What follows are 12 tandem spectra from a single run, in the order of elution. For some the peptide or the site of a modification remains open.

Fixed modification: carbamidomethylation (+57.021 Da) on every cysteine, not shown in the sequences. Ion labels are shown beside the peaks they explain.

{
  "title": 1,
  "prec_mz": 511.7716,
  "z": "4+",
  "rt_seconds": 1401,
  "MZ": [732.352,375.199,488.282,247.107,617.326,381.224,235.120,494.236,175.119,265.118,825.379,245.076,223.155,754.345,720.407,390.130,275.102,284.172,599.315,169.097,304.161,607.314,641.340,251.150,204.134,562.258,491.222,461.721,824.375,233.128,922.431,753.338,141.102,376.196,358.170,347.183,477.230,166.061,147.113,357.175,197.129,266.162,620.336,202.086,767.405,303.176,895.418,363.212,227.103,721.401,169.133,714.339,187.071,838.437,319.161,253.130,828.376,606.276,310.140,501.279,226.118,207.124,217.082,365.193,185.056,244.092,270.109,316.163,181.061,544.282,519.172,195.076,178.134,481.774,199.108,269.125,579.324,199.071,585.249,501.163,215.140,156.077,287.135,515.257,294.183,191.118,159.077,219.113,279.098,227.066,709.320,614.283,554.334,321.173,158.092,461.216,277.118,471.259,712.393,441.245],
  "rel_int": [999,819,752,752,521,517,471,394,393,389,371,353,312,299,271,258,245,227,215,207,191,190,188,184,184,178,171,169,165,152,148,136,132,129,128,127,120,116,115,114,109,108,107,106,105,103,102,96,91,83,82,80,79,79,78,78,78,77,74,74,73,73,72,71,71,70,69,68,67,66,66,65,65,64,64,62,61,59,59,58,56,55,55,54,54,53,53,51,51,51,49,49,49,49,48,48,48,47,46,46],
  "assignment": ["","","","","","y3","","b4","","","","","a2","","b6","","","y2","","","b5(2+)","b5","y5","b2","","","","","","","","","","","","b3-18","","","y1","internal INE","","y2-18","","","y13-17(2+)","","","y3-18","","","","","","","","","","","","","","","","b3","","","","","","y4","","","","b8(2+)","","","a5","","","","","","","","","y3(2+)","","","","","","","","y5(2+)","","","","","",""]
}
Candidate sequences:
#1 HINELLKNPETNPYPHK | 99%
Modified residues: none; Chemical formula: C92H142N26O27; Explained intensity: 22%; Protein match: Lysine--tRNA ligase (MMYC01_200066, A0A150ASN7); Organism: Madurella mycetomatis; Observed mass: 2043.057 Da; Order not fixed by the main ion series: H1-I2, K7-N8, P9-N12

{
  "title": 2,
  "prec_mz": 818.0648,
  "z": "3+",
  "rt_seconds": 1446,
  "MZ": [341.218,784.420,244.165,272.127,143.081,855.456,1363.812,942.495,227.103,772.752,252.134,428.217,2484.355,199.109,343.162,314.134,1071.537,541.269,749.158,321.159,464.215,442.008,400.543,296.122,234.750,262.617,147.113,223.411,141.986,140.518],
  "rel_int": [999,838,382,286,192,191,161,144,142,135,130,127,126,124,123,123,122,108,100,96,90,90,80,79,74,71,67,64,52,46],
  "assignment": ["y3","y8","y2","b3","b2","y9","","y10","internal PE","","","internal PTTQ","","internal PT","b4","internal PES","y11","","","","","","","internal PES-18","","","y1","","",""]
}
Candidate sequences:
#1 AAEAPTTQTPATSGPESAPSTSAPPK | 90%
Modified residues: none; Chemical formula: C103H166N28O41; Explained intensity: 73%; Protein match: Pyruvate dehydrogenase complex protein X component, mitochondrial (MMYC01_209431, A0A175VRF7); Organism: Madurella mycetomatis; Observed mass: 2451.173 Da; Order not fixed by the main ion series: P5-P15, P19-A23

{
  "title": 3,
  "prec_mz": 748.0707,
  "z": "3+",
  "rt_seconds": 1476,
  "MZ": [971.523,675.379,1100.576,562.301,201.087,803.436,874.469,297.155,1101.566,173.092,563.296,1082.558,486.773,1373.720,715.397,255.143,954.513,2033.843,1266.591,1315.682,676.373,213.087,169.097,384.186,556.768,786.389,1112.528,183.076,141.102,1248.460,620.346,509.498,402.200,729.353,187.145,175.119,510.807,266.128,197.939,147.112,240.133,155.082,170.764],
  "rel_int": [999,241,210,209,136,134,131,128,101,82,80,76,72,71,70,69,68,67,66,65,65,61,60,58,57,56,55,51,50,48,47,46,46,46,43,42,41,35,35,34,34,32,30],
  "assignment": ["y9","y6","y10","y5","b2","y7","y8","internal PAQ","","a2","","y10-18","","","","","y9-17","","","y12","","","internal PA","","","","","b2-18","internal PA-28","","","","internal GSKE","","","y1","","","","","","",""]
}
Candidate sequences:
#1 EAVKETLVGSKEPAQLSAQTR | 90%
Modified residues: none; Chemical formula: C95H164N28O34; Explained intensity: 66%; Protein match: Mitochondrial aspartate-glutamate transporter AGC1 (MMYC01_206877, A0A175VYB1); Organism: Madurella mycetomatis; Observed mass: 2241.190 Da; Order not fixed by the main ion series: E1-A2, V3-G9, S10-K11, S17-T20

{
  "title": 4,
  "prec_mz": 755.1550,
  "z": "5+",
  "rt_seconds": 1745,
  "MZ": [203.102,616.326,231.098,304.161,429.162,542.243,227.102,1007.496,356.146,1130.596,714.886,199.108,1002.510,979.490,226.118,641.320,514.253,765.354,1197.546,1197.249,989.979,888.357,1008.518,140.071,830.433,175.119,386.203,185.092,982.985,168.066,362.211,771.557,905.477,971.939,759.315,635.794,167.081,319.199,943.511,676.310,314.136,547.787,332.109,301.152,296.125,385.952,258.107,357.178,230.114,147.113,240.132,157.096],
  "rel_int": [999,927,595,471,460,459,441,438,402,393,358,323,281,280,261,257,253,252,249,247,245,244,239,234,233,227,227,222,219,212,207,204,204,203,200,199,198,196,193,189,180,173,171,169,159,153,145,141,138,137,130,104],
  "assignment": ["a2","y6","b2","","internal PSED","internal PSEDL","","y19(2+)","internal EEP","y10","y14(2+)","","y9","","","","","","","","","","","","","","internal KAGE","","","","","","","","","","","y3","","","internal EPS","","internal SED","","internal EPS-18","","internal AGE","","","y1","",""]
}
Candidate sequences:
#1 TEPSEDLVKAGEEDEEPEETEGAAVKEEKPAETAK | 60%
Observed mass: 3770.739 Da

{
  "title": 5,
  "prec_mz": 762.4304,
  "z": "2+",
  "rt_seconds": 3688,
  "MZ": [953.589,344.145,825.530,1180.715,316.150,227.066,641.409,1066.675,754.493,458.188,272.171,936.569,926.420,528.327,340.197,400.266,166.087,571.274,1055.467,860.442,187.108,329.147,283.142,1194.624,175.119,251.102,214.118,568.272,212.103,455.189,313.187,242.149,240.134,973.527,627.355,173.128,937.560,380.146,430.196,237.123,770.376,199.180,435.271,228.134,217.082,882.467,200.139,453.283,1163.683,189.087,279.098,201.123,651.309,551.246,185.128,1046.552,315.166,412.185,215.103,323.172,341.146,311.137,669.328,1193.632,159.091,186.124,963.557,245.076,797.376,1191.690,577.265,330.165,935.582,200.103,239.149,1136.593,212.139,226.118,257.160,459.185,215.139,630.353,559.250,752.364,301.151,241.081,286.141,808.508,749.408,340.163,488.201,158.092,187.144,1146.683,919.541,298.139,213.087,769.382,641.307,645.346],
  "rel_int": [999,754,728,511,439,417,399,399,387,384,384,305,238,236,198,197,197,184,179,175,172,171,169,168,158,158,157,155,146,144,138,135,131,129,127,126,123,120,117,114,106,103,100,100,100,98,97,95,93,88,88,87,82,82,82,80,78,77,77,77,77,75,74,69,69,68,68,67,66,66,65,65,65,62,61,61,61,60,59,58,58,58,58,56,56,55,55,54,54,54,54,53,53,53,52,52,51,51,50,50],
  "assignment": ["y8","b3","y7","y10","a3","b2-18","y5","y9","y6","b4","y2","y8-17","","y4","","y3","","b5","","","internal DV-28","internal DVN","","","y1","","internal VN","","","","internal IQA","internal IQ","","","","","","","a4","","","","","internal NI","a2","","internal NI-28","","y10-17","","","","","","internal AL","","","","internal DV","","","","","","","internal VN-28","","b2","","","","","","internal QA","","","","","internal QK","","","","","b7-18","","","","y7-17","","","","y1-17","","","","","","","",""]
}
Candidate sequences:
#1 [Acetyl]-SDVNIQALLQKPR | 99%
Modified residues: acetylation on the N-terminus; Chemical formula: C66H114N20O21; Explained intensity: 59%; Protein match: Small nuclear ribonucleoprotein Sm D2 (MMYC01_203188, A0A175WCL9); Organism: Madurella mycetomatis; Observed mass: 1522.846 Da; Order not fixed by the main ion series: S1-D2

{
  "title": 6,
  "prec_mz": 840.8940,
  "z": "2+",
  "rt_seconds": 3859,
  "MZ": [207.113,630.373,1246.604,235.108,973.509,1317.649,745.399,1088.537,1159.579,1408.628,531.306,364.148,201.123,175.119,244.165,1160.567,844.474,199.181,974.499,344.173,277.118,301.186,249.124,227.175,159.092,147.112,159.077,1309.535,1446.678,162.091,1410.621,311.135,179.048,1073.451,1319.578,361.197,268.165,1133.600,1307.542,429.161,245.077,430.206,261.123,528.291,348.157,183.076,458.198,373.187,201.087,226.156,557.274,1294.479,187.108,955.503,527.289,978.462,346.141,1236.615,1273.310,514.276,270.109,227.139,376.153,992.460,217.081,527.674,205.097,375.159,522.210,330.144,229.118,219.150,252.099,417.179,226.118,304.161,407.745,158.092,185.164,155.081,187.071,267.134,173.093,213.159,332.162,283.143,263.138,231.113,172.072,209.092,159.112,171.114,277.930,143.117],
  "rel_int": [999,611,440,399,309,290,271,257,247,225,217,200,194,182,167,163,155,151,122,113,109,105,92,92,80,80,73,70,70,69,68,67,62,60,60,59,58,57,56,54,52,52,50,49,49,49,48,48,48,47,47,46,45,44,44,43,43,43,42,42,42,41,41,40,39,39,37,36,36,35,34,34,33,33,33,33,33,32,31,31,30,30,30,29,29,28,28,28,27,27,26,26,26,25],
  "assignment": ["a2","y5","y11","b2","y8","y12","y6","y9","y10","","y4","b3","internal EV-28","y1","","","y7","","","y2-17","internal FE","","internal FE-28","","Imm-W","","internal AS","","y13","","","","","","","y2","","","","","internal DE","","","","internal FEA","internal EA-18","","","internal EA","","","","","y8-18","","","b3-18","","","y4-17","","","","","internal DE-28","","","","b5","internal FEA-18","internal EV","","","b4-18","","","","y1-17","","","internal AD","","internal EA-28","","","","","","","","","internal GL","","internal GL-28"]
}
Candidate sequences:
#1 SFEASADEVDVGLWR | 99%
Modified residues: none; Chemical formula: C74H109N19O26; Explained intensity: 65%; Protein match: Protein SEY1 (SEY1, A0A175WD05); Organism: Madurella mycetomatis; Observed mass: 1679.773 Da; Order not fixed by the main ion series: S1-F2, G12-L13

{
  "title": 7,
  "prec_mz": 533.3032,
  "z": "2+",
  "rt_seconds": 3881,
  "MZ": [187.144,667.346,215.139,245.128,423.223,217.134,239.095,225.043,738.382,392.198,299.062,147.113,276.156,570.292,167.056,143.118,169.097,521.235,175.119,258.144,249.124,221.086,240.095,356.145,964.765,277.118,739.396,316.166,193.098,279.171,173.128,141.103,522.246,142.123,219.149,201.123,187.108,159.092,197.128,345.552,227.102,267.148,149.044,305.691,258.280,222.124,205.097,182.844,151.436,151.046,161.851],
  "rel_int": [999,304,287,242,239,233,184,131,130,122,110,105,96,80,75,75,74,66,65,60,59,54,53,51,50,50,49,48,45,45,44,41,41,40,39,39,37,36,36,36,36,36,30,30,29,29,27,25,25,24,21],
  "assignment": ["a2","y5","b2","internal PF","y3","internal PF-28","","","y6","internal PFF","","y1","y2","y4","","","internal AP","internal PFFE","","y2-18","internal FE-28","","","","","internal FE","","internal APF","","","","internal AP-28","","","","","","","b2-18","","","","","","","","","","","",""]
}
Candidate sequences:
#1 TLLAPFFEK | 99%
Modified residues: none; Chemical formula: C53H80N10O13; Explained intensity: 67%; Protein match: Dihydrolipoyllysine-residue acetyltransferase component of acetoin cleaving system (MMYC01_207741, A0A175VWF8); Organism: Madurella mycetomatis; Observed mass: 1064.592 Da; Order not fixed by the main ion series: T1-L2

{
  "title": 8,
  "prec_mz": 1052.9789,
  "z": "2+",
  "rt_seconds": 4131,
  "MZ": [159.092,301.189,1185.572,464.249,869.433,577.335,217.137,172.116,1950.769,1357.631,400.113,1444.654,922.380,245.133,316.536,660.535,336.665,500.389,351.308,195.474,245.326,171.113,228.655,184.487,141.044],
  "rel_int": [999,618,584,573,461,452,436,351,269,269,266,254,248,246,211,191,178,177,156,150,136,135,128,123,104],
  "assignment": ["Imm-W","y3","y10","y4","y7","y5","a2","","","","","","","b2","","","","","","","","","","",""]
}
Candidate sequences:
#1 MLWDDSTASQTYELYGPK | 90%
Modified residues: none; Chemical formula: C94H137N21O32S; Explained intensity: 57%; Protein match: NADH-ubiquinone oxidoreductase 40 kDa subunit, mitochondrial (MMYC01_203994, A0A175W471); Organism: Madurella mycetomatis; Observed mass: 2103.943 Da; Order not fixed by the main ion series: M1-L2, W3-A8, S9-T11, Y12-E13, G16-K18

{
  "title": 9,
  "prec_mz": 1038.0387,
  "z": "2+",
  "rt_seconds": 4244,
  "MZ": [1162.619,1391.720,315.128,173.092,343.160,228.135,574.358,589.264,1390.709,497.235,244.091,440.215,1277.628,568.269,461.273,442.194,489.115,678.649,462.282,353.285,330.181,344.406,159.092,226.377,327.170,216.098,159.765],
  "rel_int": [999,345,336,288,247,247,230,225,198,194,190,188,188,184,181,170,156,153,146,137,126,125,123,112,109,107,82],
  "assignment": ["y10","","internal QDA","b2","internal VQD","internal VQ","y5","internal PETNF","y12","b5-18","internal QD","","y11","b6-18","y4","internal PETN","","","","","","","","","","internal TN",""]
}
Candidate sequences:
#1 TAVQDAVLDPETNFLQSVK | 90%
Modified residues: none; Chemical formula: C91H147N23O32; Explained intensity: 69%; Protein match: Transcription factor iws-1 (MMYC01_210265, A0A175VNK8); Organism: Madurella mycetomatis; Observed mass: 2074.063 Da; Order not fixed by the main ion series: T1-A2, V3-V7, P10-F14, Q16-K19

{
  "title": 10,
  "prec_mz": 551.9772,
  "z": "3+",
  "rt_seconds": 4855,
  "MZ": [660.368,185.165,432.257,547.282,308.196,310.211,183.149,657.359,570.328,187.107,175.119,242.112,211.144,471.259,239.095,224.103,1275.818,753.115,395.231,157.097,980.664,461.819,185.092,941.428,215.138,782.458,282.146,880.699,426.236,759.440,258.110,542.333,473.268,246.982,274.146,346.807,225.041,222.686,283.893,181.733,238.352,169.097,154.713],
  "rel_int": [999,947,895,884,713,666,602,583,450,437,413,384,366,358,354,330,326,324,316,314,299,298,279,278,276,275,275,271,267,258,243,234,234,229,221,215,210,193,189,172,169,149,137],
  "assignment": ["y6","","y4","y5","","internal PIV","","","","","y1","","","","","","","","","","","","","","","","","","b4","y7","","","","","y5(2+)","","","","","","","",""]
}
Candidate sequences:
#1 TNPIVVGVDVIDGSLR | 90%
Modified residues: none; Chemical formula: C72H124N20O24; Explained intensity: 29%; Protein match: Eukaryotic translation initiation factor 5B (MMYC01_200974, A0A175WF28); Organism: Madurella mycetomatis; Observed mass: 1652.910 Da; Order not fixed by the main ion series: T1-I4, V5-D9, G13-L15

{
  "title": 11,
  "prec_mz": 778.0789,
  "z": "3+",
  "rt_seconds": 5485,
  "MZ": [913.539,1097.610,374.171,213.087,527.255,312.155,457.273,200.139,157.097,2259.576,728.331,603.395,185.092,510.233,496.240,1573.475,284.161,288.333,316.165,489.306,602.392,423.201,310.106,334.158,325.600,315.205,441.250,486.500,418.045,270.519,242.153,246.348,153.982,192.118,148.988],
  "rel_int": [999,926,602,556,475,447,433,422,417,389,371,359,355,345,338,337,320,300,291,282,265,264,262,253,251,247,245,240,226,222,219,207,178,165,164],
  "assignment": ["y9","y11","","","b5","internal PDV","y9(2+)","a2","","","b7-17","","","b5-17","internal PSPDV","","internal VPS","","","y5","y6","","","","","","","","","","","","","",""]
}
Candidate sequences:
#1 NLNNAFAYDLVPSPDVLSAALK | 60%
Observed mass: 2331.215 Da

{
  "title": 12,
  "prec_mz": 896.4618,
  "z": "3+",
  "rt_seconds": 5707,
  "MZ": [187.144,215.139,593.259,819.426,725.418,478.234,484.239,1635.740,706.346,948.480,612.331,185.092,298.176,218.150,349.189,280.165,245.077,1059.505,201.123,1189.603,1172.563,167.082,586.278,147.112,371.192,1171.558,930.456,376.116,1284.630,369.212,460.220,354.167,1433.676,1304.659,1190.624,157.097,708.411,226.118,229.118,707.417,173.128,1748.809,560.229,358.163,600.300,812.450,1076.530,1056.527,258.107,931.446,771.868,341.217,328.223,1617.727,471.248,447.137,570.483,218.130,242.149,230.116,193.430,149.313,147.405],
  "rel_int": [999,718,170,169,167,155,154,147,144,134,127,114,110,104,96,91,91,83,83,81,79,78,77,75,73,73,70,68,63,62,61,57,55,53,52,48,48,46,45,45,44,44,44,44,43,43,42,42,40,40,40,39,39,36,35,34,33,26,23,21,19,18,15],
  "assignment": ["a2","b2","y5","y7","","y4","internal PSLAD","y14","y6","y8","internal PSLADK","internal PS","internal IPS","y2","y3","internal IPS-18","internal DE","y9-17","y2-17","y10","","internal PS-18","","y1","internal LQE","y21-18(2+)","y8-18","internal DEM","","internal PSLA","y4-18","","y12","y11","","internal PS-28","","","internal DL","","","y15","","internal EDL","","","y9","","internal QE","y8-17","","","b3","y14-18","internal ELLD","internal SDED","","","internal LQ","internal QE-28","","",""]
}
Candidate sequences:
#1 TLIPSLADKISDEDLQELLDEMAK | 99%
Modified residues: none; Chemical formula: C116H195N27O43S; Explained intensity: 83%; Protein match: DNA-directed RNA polymerase II subunit rpb4 (MMYC01_201024, A0A175WF54); Organism: Madurella mycetomatis; Observed mass: 2686.364 Da; Order not fixed by the main ion series: T1-L2, P4-K9, S11-D12

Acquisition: The origin of the sample is Madurella mycetomatis. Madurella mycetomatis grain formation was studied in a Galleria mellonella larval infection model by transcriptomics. Conditions of this sample: strain: MM55; material: mycelia; treatment: iron limitation; time: 7 days; medium: iron-deplete yeast nitrogen base with glucose and glutamine, pH 6.5; extract: SDS lysate, FASP tryptic digest. The proteins underwent trypsin digestion. Instrument used: Q Exactive. Fragmentation used: HCD.